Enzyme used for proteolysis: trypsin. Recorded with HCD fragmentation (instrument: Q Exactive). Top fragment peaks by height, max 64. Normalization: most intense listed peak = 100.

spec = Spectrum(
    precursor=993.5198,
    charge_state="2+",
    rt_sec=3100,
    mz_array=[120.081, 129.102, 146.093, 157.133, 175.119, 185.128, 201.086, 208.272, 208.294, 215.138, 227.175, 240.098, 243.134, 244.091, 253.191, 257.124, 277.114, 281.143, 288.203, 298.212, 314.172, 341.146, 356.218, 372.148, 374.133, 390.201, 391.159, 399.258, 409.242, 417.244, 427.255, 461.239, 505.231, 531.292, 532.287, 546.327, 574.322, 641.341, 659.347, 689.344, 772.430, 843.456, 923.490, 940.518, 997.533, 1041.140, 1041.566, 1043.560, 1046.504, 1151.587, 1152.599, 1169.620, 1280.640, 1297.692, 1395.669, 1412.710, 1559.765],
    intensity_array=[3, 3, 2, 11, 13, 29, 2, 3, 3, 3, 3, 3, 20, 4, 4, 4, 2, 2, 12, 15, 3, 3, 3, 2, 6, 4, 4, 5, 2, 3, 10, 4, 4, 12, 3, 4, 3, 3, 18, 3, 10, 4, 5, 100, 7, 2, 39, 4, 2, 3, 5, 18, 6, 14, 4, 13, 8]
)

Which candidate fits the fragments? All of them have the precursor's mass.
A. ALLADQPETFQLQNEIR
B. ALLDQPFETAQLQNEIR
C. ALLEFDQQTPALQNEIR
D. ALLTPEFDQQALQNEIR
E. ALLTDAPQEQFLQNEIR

Which one? C, ALLEFDQQTPALQNEIR. b and y ions matched: 8 for A, 8 for B, 18 for C, 10 for D and 9 for E.

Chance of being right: 99%
Matched peaks: 120.081: F immonium | 157.133: a2 | 175.119: y1 | 185.128: b2 | 215.138: internal-LE-CO | 227.175: internal-LL | 243.134: internal-LE | 244.091: internal-DQ | 257.124: internal-QQ | 288.203: y2 | 298.212: b3 | 356.218: internal-LLE | 372.148: internal-DQQ | 390.201: internal-LEF | 391.159: internal-FDQ | 399.258: a4 | 409.242: b4-H2O | 417.244: y3 | 427.255: b4 | 505.231: internal-LEFD | 531.292: y4 | 546.327: a5 | 574.322: b5 | 641.341: y5-H2O | 659.347: y5 | 689.344: b6 | 772.430: y6 | 923.490: y8-NH3 | 940.518: y8 | 1041.566: y9 | 1046.504: b9 | 1152.599: y10-NH3 | 1169.620: y10 | 1297.692: y11 | 1395.669: y12-NH3 | 1412.710: y12 | 1559.765: y13